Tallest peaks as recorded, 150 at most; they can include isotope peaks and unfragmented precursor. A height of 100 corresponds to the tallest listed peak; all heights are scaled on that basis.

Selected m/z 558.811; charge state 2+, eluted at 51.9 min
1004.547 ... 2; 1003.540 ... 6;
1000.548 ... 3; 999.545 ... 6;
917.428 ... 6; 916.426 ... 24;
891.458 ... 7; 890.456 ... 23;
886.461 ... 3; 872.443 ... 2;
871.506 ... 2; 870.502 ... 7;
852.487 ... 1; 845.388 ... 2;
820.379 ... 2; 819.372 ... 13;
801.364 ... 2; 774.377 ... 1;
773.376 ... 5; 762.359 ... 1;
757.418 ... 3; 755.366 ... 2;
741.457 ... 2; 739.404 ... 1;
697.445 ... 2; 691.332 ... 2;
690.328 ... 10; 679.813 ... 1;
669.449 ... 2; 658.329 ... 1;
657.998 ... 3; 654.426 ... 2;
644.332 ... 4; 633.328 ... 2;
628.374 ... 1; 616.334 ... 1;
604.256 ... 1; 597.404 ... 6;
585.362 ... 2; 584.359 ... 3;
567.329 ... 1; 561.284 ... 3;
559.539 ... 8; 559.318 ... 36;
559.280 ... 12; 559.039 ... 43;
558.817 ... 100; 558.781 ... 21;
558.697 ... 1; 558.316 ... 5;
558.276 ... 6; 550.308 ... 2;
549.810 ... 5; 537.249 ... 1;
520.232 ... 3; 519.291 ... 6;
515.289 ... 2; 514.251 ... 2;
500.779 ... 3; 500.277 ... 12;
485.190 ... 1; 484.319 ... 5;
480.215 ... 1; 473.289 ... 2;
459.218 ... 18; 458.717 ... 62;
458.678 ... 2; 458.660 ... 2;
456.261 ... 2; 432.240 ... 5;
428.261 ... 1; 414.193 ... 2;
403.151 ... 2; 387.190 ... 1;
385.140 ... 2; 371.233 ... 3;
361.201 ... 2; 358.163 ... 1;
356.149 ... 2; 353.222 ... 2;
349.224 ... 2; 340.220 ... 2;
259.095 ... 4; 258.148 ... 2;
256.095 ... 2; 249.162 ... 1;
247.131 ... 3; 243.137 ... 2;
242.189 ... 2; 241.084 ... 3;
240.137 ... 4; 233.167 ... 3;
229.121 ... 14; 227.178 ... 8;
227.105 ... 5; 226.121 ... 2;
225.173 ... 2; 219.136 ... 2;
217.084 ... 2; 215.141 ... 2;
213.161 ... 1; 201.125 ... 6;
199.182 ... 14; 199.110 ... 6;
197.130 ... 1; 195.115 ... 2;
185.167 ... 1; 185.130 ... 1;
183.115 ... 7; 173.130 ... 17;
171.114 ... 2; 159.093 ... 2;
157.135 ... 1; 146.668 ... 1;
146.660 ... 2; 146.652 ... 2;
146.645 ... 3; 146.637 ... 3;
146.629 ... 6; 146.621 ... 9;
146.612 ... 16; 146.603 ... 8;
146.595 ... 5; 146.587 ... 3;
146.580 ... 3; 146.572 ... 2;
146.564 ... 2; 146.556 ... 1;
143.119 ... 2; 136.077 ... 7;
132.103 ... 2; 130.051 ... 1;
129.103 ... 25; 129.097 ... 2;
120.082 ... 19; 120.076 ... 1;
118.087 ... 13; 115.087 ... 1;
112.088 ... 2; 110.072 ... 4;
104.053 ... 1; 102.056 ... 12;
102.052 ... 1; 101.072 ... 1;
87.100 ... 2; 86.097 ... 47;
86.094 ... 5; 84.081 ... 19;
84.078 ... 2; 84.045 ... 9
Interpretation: ILKELGSEEV - 0.99
Elemental formula: C49H85N11O18; Monoisotopic mass: 1115.6074 Da; Intensity explained: 42%; Cleavages seen: 9 of 9; Source protein: Zinc finger and BTB domain-containing protein 14 (ZBTB14, O43829); Position in protein: 201-210; Order not shown by the fragments: none
Annotated peaks:
84.05 immonium E-H2O
84.08 immonium K-NH3
86.10 immonium L/I
87.10 immonium L/I M+1
102.06 immonium E
118.09 y1
199.18 a2
227.18 b2
229.12 y2-H2O
240.14 internal-LGS-H2O
247.13 y2
258.15 internal-LGS
358.16 y3-H2O
371.23 b7 2+
387.19 internal-ELGS
403.15 internal-GSEE
484.32 b4
500.28 b9 2+
500.78 b9 2+ M+1
520.23 y5
549.81 prec-H2O 2+
550.31 prec-H2O 2+ M+1
558.82 prec 2+
559.32 prec 2+ M+1
597.40 b5
654.43 b6
741.46 b7
762.36 y7
852.49 b8-H2O
870.50 b8
871.51 b8 M+1
872.44 y8-H2O
890.46 y8
891.46 y8 M+1
999.55 b9
1000.55 b9 M+1
1003.54 y9
1004.55 y9 M+1

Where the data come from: The biological material was derived from Homo sapiens. Sample conditions: run type: fraction series; strain: SK-N-MC expressing HLA-A*02:01; material: cells; health: Ewing sarcoma; treatment: interferon gamma; dose: 100 IU/mL; time: 24 h; extract: HLA class I peptides (bb7.2 immunoprecipitation); fraction: 7. Digestion: none; peptides measured without protease treatment. Instrument = Orbitrap Fusion; fragmentation = HCD.